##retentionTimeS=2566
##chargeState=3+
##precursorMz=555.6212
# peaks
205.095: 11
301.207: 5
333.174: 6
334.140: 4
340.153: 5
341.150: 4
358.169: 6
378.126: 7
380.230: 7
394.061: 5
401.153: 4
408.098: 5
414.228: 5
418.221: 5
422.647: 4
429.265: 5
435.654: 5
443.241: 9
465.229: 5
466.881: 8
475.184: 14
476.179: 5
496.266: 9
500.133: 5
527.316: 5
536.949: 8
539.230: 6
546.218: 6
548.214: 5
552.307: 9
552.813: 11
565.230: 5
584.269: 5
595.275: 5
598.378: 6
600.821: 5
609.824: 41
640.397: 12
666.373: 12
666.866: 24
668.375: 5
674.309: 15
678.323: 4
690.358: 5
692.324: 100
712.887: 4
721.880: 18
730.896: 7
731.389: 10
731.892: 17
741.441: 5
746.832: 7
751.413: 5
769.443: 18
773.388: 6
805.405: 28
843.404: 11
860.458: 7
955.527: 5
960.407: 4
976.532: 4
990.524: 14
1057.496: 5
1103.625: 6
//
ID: GFEIDLGKLPFDDAK, confident
Mods: none
Chemical formula: C77H117N17O24
Theoretical neutral mass: 1663.8457 Da
Mass error: -2.4 ppm
Cleavages seen: 9 of 14
Protein match: DNA polymerase III subunit alpha (dnaE1, B8GWS6)
Taxon: Caulobacter vibrioides
Matched peaks:
205.10	b_2
333.17	y_3
334.14	b_3
475.18	int. PFDD
546.22	int. PFDDA
552.31	y_10(2+)
552.81	y_10(2+) M+1
595.28	y_5
600.82	b_11-NH3(2+)
609.82	y_11(2+)
666.37	y_12(2+)
674.31	y_6-H2O
692.32	y_6
721.88	y_13-H2O(2+)
730.90	y_13(2+)
805.41	y_7
860.46	b_8
955.53	b_9-H2O
990.52	y_9
1103.63	y_10

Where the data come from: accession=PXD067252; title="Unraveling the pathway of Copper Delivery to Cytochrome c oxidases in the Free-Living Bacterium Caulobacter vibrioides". The sample is from Caulobacter vibrioides NA1000. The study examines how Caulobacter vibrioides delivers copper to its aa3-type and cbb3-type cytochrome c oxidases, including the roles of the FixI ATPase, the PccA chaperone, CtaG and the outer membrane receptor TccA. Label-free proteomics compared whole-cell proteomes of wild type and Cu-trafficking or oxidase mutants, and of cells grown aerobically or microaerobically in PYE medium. Conditions of this sample: strain: NA1000; material: whole cells. The enzyme used for digestion was trypsin. Recorded on timsTOF Pro.